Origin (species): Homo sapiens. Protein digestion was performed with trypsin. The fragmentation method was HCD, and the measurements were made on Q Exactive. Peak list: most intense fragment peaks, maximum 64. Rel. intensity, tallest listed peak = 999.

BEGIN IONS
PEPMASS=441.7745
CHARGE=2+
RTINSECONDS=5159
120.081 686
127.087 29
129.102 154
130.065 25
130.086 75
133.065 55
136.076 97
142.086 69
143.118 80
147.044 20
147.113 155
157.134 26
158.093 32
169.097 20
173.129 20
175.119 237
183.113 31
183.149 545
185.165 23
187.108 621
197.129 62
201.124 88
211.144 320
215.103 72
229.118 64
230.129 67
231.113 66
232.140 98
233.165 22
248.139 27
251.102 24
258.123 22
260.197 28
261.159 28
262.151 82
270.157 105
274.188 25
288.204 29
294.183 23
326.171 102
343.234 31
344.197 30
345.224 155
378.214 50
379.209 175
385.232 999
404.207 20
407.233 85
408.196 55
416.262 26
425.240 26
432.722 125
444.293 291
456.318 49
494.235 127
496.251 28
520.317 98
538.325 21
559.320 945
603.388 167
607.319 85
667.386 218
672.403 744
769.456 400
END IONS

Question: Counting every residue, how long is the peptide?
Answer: It contains 8 residues.

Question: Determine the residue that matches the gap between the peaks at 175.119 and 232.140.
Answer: gap=57.021; residue=glycine (G); residue mass=57.021

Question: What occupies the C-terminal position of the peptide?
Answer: That is arginine (R).

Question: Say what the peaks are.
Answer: 175.119 -> y_1 +R, 232.140 -> y_2 +G, 345.224 -> y_3 +L, 444.293 -> y_4 +V, 559.320 -> y_5 +D, 672.403 -> y_6 +L, 769.456 -> y_7 +P, 385.232 -> y_7^2+, 211.144 -> b_2 +LP, 538.325 -> b_5 +LDV, 158.093 -> y_1-17, 520.317 -> b_5-18, 183.149 -> a_2, 187.108 -> DV-28 internal, 201.124 -> LD-28 internal, 215.103 -> DV internal, 229.118 -> LD internal, 326.171 -> PLD internal, 425.240 -> PLDV internal

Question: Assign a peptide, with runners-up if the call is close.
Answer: LPLDVLGR
Posterior probability: 99%
Other contenders: none

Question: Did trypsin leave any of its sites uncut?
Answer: Zero missed sites.

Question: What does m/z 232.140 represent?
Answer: That peak, m/z 232.140, is y_2: the last 2 residues (GR), charge 1+.

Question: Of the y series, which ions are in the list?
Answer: y1, y2, y3, y4, y5, y6 and y7.

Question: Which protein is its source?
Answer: Epidermal growth factor receptor substrate 15-like 1 (EPS15L1, Q9UBC2), residues 159 to 166.